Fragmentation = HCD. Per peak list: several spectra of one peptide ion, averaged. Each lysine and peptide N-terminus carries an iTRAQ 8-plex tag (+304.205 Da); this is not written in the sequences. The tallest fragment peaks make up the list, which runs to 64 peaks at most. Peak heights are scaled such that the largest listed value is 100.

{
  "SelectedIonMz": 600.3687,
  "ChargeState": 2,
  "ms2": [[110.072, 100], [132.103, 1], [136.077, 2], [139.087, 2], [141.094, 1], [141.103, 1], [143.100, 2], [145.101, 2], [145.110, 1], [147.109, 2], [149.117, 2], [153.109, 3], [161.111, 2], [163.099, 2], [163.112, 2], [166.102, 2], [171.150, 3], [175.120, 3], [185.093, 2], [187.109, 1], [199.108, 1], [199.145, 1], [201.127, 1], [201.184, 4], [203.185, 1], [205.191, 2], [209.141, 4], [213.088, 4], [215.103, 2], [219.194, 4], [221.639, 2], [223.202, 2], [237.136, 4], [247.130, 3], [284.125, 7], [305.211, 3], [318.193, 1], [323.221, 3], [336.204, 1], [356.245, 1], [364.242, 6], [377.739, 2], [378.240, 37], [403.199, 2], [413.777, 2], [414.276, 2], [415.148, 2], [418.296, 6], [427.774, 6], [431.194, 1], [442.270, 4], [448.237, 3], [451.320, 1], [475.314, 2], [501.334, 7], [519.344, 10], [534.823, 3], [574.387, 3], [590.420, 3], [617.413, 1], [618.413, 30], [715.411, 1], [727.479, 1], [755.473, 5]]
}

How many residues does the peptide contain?
A total of 8 residues.

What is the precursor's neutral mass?
A neutral mass of 1198.723 Da follows from (m/z − 1.00728) × 2.

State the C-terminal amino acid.
Leucine or isoleucine (L/I).

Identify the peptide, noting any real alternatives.
1. LTVHVVDI [almost certain, 99%]

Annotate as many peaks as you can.
110.072 [imm. H]; 132.103 [y_1]; 171.150 [int VV-CO]; 187.109 [int VD-CO]; 199.145 [int VV]; 201.127 [int TV]; 209.141 [int VH-CO]; 215.103 [int VD]; 237.136 [int VH]; 247.130 [y_2]; 305.211 [cleaved tag]; 336.204 [int VHV]; 378.240 [b_4 2+]; 418.296 [b_1]; 427.774 [b_5 2+]; 501.334 [b_2-H2O]; 519.344 [b_2]; 534.823 [b_7 2+]; 590.420 [a_3]; 618.413 [b_3]; 727.479 [a_4]; 755.473 [b_4]

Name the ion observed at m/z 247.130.
m/z 247.130 is identified as y_2, representing the last 2 residues (DI), charge 1+.

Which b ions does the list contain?
b1, b2, b3, b4, b5 and b7.

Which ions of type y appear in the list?
y1 and y2.